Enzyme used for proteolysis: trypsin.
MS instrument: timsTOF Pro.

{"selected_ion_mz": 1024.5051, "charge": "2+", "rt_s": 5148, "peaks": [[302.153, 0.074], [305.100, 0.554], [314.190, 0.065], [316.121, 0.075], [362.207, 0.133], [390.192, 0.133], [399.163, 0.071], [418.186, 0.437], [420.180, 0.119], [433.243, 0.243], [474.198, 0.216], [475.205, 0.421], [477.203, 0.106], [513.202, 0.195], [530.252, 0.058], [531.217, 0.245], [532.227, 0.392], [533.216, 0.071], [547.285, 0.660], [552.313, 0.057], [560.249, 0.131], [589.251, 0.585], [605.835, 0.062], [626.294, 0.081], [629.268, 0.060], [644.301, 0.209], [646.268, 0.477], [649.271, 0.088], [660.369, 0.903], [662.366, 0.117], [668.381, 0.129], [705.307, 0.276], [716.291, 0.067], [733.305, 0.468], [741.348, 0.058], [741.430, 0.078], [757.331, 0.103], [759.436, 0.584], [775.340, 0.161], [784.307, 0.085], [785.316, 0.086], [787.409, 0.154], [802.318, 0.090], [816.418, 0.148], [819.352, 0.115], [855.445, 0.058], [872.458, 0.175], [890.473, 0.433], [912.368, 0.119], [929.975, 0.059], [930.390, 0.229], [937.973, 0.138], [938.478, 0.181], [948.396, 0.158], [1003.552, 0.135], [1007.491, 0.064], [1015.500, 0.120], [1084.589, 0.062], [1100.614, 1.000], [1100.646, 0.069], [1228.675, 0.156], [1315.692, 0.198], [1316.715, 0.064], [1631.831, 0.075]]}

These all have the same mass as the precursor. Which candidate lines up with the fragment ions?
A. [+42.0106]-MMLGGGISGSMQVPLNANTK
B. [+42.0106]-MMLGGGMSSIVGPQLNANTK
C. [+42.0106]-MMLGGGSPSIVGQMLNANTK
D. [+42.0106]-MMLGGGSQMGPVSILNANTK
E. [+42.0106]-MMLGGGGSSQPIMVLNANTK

Choose E, [+42.0106]-MMLGGGGSSQPIMVLNANTK. The number of matched b and y ions is 12 for A, 12 for B, 12 for C, 12 for D and 21 for E.

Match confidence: very strong, 99%
Identified fragments:
302.153  MLG internal
305.100  b2
362.207  y3
390.192  a3
418.186  b3
433.243  y4
475.205  b4
530.252  y5-NH3
532.227  b5
547.285  y5
589.251  b6
605.835  y11-H2O++
646.268  b7
660.369  y6
668.381  PIMVLN internal
705.307  a8
733.305  b8
741.430  y7-H2O
759.436  y7
787.409  y16++
802.318  b9-H2O
872.458  y18++
890.473  y8
930.390  b10-H2O
937.973  y19++
938.478  y19++ isotope
948.396  b10
1003.552  y9
1015.500  precursor-H2O++
1100.614  y10
1228.675  y11
1315.692  y12